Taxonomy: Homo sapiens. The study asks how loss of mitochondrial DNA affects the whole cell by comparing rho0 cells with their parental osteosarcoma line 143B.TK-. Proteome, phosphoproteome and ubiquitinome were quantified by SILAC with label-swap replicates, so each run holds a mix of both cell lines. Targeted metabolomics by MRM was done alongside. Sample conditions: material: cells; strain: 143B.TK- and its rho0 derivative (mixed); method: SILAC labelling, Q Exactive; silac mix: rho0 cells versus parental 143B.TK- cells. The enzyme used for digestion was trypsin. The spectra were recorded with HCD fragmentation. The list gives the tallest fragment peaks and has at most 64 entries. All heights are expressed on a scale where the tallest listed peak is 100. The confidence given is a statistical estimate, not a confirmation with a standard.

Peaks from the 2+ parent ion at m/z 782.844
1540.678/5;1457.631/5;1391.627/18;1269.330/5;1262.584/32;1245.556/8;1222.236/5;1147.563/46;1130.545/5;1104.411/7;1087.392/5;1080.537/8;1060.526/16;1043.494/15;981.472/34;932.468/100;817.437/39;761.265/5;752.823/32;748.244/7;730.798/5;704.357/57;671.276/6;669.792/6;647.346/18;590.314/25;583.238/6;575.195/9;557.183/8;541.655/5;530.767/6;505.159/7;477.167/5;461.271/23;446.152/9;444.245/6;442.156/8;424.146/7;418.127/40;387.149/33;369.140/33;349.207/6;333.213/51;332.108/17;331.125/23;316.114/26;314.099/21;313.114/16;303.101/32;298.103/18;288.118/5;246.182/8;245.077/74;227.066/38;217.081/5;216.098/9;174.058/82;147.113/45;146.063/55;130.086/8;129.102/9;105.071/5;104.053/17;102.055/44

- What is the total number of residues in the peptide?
  13 residues long.

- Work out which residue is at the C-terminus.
  K (lysine).

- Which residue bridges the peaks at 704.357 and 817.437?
  The peaks are 113.080 apart, matching leucine or isoleucine (L/I) with residue mass 113.084.

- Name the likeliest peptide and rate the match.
  (ac)-MEDSQDLNEQSVK
Match probability: 0.99

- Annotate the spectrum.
  102.055,Imm-E
104.053,Imm-M
129.102,y1-H2O+
130.086,y1-NH3+
146.063,a1+
147.113,y1+
174.058,b1+
216.098,internal SQ
217.081,internal ED-CO
227.066,internal ED-H2O
245.077,internal ED
246.182,y2+
303.101,b2+
313.114,internal DSQ-H2O
314.099,internal EDS-H2O
331.125,internal DSQ
332.108,internal EDS
333.213,y3+
418.127,b3+
444.245,y4-NH3+
446.152,internal DSQD
461.271,y4+
477.167,a4+
505.159,b4+
530.767,y9++
590.314,y5+
704.357,y6+
748.244,b6+
817.437,y7+
932.468,y8+
1043.494,y9-NH3+
1060.526,y9+
1087.392,b9-NH3+
1104.411,b9+
1147.563,y10+
1245.556,y11-NH3+
1262.584,y11+
1391.627,y12+

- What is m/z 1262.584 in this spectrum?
  The signal at m/z 1262.584 is annotated y11+: the last 11 residues (DSQDLNEQSVK), charge 1+.

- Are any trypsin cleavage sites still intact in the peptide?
  No site was missed.

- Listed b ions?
  b1, b2, b3, b4, b6 and b9.

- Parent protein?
  Protein phosphatase EYA4 (EYA4, O95677), residues 1 to 13.